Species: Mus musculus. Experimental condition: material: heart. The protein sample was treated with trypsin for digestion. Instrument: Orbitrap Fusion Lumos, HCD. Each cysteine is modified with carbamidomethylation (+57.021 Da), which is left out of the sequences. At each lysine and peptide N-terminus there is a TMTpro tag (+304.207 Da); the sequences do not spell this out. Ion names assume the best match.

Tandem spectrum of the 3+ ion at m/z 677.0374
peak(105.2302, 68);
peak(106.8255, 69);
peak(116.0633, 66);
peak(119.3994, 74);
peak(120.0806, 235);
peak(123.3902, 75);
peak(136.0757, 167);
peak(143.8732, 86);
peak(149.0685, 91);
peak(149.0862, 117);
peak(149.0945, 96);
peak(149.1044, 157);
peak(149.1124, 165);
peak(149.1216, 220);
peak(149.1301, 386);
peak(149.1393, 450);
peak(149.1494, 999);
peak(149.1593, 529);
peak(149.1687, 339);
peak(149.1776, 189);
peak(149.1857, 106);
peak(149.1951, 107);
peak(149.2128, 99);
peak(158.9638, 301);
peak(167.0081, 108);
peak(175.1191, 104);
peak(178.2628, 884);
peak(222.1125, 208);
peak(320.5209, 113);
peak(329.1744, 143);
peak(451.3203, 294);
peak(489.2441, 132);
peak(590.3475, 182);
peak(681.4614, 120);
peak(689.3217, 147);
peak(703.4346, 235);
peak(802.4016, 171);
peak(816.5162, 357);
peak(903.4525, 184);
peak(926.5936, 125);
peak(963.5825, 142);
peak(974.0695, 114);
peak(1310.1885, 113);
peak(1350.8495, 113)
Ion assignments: 120.0806 immonium F, 136.0757 immonium Y, 175.1191 y1, 489.2441 y4, 590.3475 b3, 689.3217 y6, 703.4346 b4, 802.4016 y7, 816.5162 b5, 903.4525 y8, 963.5825 b6
Proposed sequence: LGDLLFYTIAEGQER - 0.99
Modifications: only the fixed ones
Molecular formula: C86[13C]7H146N20[15N]2O28
Intensity explained: 22%
Cleavages seen: 9 of 14
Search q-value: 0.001
Source protein: Glutaminase liver isoform, mitochondrial (Gls2, Q571F8)
Position in protein: 72-86
Protein's organism: Mus musculus